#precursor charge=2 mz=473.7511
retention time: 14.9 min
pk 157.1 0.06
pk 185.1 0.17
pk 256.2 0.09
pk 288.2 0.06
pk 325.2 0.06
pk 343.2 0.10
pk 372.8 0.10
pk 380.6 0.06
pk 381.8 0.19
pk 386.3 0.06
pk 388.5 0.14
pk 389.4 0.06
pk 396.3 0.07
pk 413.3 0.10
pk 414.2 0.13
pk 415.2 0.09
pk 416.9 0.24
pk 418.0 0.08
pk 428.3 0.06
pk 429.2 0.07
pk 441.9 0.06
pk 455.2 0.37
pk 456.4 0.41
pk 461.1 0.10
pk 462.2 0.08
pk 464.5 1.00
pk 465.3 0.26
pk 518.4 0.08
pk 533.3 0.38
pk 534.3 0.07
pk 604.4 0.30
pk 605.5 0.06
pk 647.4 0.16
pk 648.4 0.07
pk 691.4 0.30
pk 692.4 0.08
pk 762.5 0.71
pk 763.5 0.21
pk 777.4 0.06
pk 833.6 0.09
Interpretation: IAASADGVSR [99%]
PTMs: none
Formula: C38H67N13O15
Calculated mass: 945.4880 Da
Mass error: -0.3 ppm
Neutral mass: 945.488 Da
Residues the ladder does not order: D6-R10
Peak labels: 533.3 y5+; 604.4 y6+; 691.4 y7+; 762.5 y8+; 381.8 y8++; 833.6 y9+; 185.1 b2+; 256.2 b3+; 343.2 b4+; 414.2 b5+; 372.8 y8-H2O++; 325.2 b4-H2O+; 396.3 b5-H2O+; 386.3 a5+; 464.5 p-H2O++; 534.3 y5+ 13C; 605.5 y6+ 13C; 692.4 y7+ 13C; 763.5 y8+ 13C

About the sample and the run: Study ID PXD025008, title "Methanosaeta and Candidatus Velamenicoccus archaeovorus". Sample conditions: run type: fraction series; organism: Methanosaeta and Candidatus Velamenicoccus archaeovorus (enrichment culture); material: cells; medium: methanogenic medium with limonene as carbon source; fraction: gel slice 02. The proteins underwent trypsin digestion. The peptide ions were fragmented by CID; the mass spectrometer was LTQ Orbitrap Velos. Low-resolution MS/MS; allow 0.5 m/z on fragment masses.